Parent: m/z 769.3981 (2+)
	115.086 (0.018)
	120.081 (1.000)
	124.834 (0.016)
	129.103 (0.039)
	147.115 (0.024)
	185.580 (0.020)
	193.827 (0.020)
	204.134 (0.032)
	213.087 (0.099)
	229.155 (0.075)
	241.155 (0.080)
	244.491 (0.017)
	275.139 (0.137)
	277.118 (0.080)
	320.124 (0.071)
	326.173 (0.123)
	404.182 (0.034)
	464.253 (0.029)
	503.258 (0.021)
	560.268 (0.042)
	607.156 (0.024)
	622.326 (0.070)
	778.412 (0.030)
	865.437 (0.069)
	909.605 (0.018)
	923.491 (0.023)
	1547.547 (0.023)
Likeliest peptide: [+27.9949]-VLFDGLSGVTGPYGK (90%)
Modified residues: formylation on the N-terminus
Formula: C71H108N16O22
Monoisotopic mass: 1536.7824 Da
Cleavages seen: 9 of 14
From protein: Phosphoglucomutase (SMACR_04221, A0A8S8ZTC5)
Protein's organism: Sordaria macrospora
Stretches of unproven order: V1-L2, F3-D4, G8-V9, T10-G11, P12-Y13
Peak assignments:
147.12: y1
204.13: y2
464.25: y4
622.33: y6
778.41: y8
865.44: y9
241.16: b2
503.26: b4
560.27: b5
129.10: y1-H2O
320.12: int(FDG)
120.08: Imm-F

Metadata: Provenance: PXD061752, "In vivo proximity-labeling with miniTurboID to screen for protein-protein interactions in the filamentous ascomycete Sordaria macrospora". Derived from Sordaria macrospora. The digesting enzyme was trypsin. What were the spectra measured on? Q Exactive HF. Where isotope peaks gave a fragment's charge, it was converted to its singly charged m/z.